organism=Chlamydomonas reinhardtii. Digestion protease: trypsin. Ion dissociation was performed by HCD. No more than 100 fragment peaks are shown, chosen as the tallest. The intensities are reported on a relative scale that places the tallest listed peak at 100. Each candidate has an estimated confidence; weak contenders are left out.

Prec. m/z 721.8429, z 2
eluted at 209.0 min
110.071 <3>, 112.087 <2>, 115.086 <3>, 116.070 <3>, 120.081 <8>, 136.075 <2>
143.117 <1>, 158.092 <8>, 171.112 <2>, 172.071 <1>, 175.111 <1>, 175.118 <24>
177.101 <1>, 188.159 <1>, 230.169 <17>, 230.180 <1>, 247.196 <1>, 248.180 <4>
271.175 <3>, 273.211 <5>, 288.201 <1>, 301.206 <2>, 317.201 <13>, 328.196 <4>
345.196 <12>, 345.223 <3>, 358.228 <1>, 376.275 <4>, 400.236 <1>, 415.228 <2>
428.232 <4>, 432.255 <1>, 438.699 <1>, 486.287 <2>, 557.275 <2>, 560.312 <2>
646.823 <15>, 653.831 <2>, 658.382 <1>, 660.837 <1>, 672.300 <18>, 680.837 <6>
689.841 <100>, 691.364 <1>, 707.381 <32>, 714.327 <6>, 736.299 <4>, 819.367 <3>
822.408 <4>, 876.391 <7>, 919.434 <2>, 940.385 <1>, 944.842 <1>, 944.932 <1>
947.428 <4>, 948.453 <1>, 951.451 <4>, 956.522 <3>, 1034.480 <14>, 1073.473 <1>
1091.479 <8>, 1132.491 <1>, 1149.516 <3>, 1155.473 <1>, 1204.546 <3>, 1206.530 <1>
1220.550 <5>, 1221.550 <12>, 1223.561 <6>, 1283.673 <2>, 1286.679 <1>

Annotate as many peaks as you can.
175.118 (y1) | 288.201 (y2) | 345.223 (y3) | 432.255 (y4) | 560.312 (y6) | 707.381 (y7) | 822.408 (y8) | 951.451 (y9) | 345.196 (b1) | 736.299 (b4) | 940.385 (b6) | 1155.473 (b9) | 158.092 (y1-NH3) | 271.175 (y2-NH3) | 328.196 (y3-NH3) | 415.228 (y4-NH3) | 1034.480 (y10-CH4SO) | 428.232 (b2-CH4SO) | 557.275 (b3-CH4SO) | 672.300 (b4-CH4SO) | 819.367 (b5-CH4SO) | 876.391 (b6-CH4SO) | 947.428 (b7-CH4SO) | 1091.479 (b9-CH4SO) | 317.201 (a1) | 689.841 (precursor-CH4SO^2) | 112.087 (R-NH3 immonium) | 120.081 (F immonium) | 230.169 (intact tag)

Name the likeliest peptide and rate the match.
[+229.1629]-DM[+15.9949]EDFGASGLR
Assignment confidence: 99%

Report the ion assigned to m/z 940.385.
The peak at m/z 940.385 belongs to b6, i.e. the first 6 residues (DMEDFG), charge 1+.

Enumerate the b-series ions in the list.
b1, b4, b6 and b9.

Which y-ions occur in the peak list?
y1, y2, y3, y4, y6, y7, y8 and y9.

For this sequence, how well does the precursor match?
The calculated value is m/z 721.8428, and the resulting error is +0.1 ppm.